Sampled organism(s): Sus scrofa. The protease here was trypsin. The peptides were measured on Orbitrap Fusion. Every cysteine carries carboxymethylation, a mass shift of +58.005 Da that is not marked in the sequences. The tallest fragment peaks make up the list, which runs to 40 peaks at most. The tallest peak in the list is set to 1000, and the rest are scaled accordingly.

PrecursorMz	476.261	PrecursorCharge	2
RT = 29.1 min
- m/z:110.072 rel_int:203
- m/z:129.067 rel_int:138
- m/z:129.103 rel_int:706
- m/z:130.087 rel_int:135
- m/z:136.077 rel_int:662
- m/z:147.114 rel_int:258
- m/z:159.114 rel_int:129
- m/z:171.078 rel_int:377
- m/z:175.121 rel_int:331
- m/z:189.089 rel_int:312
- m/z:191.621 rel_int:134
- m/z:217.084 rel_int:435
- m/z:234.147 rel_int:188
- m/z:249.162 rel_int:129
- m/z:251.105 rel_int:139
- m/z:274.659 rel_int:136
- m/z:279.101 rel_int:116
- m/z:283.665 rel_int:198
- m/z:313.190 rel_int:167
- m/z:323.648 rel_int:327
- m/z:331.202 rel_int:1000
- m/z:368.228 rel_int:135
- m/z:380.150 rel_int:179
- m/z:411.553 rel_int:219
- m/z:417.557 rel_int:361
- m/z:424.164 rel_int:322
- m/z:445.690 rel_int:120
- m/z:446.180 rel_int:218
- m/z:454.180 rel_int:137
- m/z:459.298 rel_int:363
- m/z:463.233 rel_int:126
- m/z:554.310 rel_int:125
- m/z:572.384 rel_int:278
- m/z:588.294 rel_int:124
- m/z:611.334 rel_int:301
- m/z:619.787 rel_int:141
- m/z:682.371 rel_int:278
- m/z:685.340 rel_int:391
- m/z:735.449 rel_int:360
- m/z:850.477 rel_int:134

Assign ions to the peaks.
y1-H2O+ = 129.103, y1-NH3+ = 130.087, imm Y = 136.077, y1+ = 147.114, a2+ = 189.089, b2+ = 217.084, y2+ = 234.147, internal DY-CO = 251.105, internal DY = 279.101, y3-H2O+ = 313.190, y3+ = 331.202, y6++ = 368.228, b3+ = 380.150, y4+ = 459.298, y5+ = 572.384, y6+ = 735.449, y7+ = 850.477

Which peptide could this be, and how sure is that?
TDYLKPSK (near certain)

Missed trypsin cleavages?
Missed cleavages: none.

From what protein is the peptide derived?
NIPSNAP domain-containing protein (LOC100739365, A0A4X1VE49), residues 41 to 48; number of other genes with the same peptide: 4.